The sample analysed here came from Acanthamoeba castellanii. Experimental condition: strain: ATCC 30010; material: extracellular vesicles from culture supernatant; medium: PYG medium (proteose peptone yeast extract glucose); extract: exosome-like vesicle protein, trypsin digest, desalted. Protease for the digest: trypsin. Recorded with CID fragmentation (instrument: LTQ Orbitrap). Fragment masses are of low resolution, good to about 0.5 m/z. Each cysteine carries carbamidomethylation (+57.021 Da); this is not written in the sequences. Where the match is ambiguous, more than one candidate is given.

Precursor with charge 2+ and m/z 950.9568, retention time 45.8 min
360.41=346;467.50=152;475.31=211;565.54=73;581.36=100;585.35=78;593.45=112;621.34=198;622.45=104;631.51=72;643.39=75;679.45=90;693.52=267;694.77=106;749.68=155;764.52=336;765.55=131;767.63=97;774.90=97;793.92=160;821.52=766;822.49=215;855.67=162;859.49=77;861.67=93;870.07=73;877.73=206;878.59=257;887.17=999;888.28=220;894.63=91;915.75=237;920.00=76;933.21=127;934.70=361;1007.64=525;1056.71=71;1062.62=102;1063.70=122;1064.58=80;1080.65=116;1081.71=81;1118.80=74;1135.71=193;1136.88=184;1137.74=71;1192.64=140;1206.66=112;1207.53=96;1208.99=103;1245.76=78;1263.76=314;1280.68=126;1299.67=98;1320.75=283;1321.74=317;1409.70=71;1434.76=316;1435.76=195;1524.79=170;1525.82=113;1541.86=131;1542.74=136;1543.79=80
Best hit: AGPAGLNGGAQWGAAFDGQR (0.99)
Mass error: +0.8 ppm; Matched intensity: 65%; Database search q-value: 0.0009; From protein: PQQ enzyme repeat domain containing protein (ACA1_088220, L8GUL7); Position in protein: 394-413; Observed mass: 1899.899 Da
Fragment annotation: 360.41: y(3), 467.50: b(6), 475.31: y(4), 581.36: b(7), 621.34: b(8)-NH3, 622.45: y(5), 693.52: y(6), 764.52: y(7), 765.55: y(7) 13C, 821.52: y(8), 822.49: y(8) 13C, 887.17: y(18)++, 894.63: b(11), 915.75: y(19)++, 1007.64: y(9), 1062.62: b(12)-H2O, 1063.70: b(12)-NH3, 1064.58: b(12)-NH3 13C, 1080.65: b(12), 1081.71: b(12) 13C, 1135.71: y(10), 1206.66: y(11), 1207.53: y(11) 13C, 1245.76: y(12)-H2O, 1263.76: y(12), 1320.75: y(13), 1409.70: b(16)-NH3, 1434.76: y(14), 1435.76: y(14) 13C, 1524.79: b(17)-NH3, 1525.82: b(17)-NH3 13C, 1541.86: b(17), 1542.74: b(17) 13C